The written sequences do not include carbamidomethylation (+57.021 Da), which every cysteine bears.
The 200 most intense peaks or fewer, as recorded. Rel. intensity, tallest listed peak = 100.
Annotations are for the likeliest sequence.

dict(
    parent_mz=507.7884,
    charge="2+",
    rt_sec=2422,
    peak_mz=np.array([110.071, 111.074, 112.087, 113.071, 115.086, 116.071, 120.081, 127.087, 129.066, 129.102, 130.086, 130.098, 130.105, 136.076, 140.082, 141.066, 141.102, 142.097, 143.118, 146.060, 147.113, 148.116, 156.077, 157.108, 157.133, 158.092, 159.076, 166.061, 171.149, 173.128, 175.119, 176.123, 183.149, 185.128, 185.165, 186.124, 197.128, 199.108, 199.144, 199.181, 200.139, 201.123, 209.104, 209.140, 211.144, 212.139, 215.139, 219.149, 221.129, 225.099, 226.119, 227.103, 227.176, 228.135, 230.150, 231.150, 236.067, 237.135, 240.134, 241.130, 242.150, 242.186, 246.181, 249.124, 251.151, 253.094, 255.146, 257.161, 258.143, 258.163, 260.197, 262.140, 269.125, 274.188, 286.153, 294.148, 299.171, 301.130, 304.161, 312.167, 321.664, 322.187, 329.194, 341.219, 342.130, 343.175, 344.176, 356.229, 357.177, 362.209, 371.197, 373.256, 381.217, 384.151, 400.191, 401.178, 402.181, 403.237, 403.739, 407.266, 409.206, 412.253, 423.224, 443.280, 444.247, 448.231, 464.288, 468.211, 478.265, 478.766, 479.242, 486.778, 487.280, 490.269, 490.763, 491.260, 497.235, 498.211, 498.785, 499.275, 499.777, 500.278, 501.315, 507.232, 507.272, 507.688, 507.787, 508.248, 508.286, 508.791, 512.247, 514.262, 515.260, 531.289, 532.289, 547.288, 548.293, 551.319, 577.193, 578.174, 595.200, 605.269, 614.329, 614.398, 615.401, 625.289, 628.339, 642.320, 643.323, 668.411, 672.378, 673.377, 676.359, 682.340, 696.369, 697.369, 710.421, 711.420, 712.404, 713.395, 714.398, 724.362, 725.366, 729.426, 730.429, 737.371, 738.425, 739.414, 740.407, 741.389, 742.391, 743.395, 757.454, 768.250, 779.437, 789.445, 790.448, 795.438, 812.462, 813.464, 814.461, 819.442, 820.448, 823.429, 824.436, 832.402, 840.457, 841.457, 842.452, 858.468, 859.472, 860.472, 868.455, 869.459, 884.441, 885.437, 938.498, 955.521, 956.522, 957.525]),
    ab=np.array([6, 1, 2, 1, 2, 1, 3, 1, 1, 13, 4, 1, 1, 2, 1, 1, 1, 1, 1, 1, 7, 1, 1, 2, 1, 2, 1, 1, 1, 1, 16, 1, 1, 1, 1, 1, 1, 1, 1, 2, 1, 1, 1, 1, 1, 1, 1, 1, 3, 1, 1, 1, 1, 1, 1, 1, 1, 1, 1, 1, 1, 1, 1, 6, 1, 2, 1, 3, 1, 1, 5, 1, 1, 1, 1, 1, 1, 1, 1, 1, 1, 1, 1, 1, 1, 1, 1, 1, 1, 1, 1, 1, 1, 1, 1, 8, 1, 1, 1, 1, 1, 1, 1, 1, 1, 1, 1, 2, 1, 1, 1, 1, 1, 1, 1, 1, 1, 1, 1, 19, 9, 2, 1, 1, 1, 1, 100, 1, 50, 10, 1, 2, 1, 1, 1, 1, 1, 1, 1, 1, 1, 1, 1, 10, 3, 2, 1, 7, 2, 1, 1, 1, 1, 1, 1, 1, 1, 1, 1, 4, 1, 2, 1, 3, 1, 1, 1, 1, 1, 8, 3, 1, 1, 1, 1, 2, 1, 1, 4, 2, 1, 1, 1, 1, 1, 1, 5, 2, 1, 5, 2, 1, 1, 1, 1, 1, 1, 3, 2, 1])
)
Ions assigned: y1 +R = 175.119, y2 +V = 274.188, y3 +V = 373.256, y4 +Q = 501.315, y5 +L = 614.398, y6 +D = 729.426, y7 +E = 858.468, b2 +RE = 286.153, b3 +D = 401.178, b4 +L = 514.262, b5 +Q = 642.320, b5^2+ = 321.664, b6 +V = 741.389, b6^2+ = 371.197, b7 +V = 840.457, y1-H2O = 157.108, y1-NH3 = 158.092, y2-NH3 = 257.161, y3-NH3 = 356.229, y6-H2O = 711.420, y6-NH3 = 712.404, b2-NH3 = 269.125, b3-NH3 = 384.151, b4-NH3 = 497.235, b4-NH3^2+ = 249.124, b5-NH3 = 625.289, b6-NH3 = 724.362, b7-NH3 = 823.429, a5 = 614.329, a6 = 713.395, a7 = 812.462, p-H2O^2+ = 498.785, p-NH3^2+ = 499.275, p^2+ = 507.787, VV-CO internal = 171.149, VV internal = 199.144, QV-CO internal = 200.139, QV internal = 228.135, LQ internal = 242.150, LQV internal = 341.219, DLQ internal = 357.177, immonium R-NH3 = 112.087, y1 13C = 176.123, y2-NH3 13C = 258.163, b3 13C = 402.181, p-NH3^2+ 13C = 499.777, p-NH3^2+ 13C2 = 500.278, p^2+ 13C = 508.286, p^2+ 13C2 = 508.791, b4 13C = 515.260, y5 13C = 615.401, b5 13C = 643.323, a6 13C = 714.398, b6-NH3 13C = 725.366, y6 13C = 730.429, b6 13C = 742.391, b6 13C2 = 743.395, a7 13C = 813.464, a7 13C2 = 814.461, b7-NH3 13C = 824.436, b7 13C = 841.457, y7 13C = 859.472, y7 13C2 = 860.472
Candidate sequences:
1. REDLQVVR (0.99)
Molecular formula: C42H75N15O14
Theoretical neutral mass: 1013.5618 Da
Intensity explained: 72%
Bond coverage: 7 of 7
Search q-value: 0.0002
Precursor neutral mass: 1013.562 Da

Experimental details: Enzyme used for proteolysis: trypsin. Tandem mass spectra were obtained on Orbitrap Exploris 480 by means of HCD fragmentation.